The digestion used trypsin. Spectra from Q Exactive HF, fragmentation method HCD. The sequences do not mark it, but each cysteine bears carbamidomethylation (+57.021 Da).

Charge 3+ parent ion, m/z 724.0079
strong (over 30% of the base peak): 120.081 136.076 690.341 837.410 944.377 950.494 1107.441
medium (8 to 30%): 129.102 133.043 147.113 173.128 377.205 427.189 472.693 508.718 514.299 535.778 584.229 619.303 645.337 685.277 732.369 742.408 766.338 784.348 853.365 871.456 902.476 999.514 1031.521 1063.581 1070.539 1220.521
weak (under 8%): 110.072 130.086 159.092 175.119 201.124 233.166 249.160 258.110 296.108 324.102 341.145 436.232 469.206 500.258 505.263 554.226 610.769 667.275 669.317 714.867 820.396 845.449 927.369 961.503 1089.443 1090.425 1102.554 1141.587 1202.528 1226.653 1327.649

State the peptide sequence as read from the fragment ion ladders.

The neutral mass of the precursor (m/z 724.0079, 3+) is 2169.002 Da.

y series | from C-terminus | start H2O + H+ (19.018):
y1 147.113: +128.095 = K
y3 377.205: +230.092 = a gap that may be E + T, or M + V (this step gives no order)
y4 505.263: +128.058 = Q
y5 619.303: +114.040 = N
y6 690.341: +71.038 = A
y7 837.410: +147.069 = F
y8 950.494: +113.084 = L/I
y9 1063.581: +113.087 = L/I
y10 1226.653: +163.072 = Y
From the last y ion to the whole peptide (MH+): 943.36 = a gap, not read here

In the b series, reading runs from the N-terminus and begins at a proton (1.007):
b? 341.145: +340.138 = a gap, not read here
b? 584.229: +243.084 = a gap that may be D + Q, or E + N, or G + W (this step gives no order)
b? 685.277: +101.048 = T
b? 784.348: +99.071 = V
b? 944.377: +160.029 = C(+57.02)
b? 1107.441: +163.064 = Y
b? 1220.521: +113.080 = L/I

What the steps support is [340.138][243.084]TVCYLLFANQ[230.092]K; they leave the rest open. Each L may be isoleucine.

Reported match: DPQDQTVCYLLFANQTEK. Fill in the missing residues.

Gap 340.138 -> DPQ (340.138)
Gap 243.084 -> DQ (243.086)
Gap 230.092 -> TE (230.090)
Total: 2169.005 Da calculated, 2169.002 Da from the precursor.

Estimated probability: 0.95
Peaks accounted for: 120.081 -> imm. F; 129.102 -> y_1-H2O; 130.086 -> y_1-NH3; 133.043 -> imm. C(cam); 136.076 -> imm. Y; 147.113 -> y_1; 173.128 -> int TV-CO; 201.124 -> int TV; 296.108 -> int CY-CO; 324.102 -> int CY; 341.145 -> b_3; 377.205 -> y_3; 469.206 -> int PQDQ; 505.263 -> y_4; 584.229 -> b_5; 619.303 -> y_5; 667.275 -> b_6-H2O; 669.317 -> int PQDQTV; 685.277 -> b_6; 690.341 -> y_6; 766.338 -> b_7-H2O; 784.348 -> b_7; 837.410 -> y_7; 944.377 -> b_8; 950.494 -> y_8; 1063.581 -> y_9; 1090.425 -> b_9-NH3; 1107.441 -> b_9; 1220.521 -> b_10; 1226.653 -> y_10